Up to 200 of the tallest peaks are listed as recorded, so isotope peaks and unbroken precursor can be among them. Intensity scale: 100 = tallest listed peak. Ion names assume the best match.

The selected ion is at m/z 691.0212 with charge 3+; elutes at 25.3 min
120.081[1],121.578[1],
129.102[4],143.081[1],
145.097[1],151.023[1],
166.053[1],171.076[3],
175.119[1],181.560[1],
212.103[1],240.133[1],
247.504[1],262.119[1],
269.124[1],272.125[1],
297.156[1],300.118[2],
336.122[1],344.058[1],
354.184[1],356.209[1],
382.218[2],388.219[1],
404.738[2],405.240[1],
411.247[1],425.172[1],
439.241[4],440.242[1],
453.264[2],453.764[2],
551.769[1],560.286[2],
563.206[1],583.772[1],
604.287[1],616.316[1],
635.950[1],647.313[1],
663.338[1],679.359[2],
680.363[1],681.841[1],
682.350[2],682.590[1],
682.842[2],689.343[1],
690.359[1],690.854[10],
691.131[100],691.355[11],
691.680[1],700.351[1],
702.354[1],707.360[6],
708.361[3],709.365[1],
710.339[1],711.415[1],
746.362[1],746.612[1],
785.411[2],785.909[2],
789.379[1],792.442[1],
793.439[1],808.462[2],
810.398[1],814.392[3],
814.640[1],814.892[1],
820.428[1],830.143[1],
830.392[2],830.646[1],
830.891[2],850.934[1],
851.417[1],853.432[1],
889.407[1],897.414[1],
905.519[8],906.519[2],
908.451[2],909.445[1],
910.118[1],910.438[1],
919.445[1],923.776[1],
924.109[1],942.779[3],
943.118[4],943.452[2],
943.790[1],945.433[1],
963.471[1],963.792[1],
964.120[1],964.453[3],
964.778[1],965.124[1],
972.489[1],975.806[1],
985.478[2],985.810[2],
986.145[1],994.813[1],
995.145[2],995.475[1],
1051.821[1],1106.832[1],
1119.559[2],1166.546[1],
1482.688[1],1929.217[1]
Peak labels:
120.08  b2-H2O++
175.12  y1
240.13  b2-NH3
356.21  y6++
404.74  y7++
405.24  y7++ M+1
453.26  y8++
453.76  y8++ M+1
583.77  b11++
711.42  y6
785.41  y15++
785.91  y15++ M+1
808.46  y7
850.93  y16++
905.52  y8
906.52  y8 M+1
963.47  y18-NH3++
1166.55  b11
Potential peptides:
  KQNMGPSGQTHPPPQTLPR | highly likely, 90%
Modifications: none
Chemical formula: C88H143N29O27S
Calculated mass: 2070.0429 Da
Matched intensity: 11%
Bond coverage: 6 of 18
Source protein: RNA-binding protein 12 (RBM12, Q9NTZ6)
Protein's organism: Homo sapiens
Measured neutral mass: 2070.042 Da
Residues the ladder does not order: K1-N3, G5-H11, P14-P18

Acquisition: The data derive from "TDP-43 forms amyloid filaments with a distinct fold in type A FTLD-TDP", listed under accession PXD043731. organism=Homo sapiens. Peptides were produced with chymotrypsin as the protease. Instrument = Orbitrap Eclipse; fragmentation = HCD.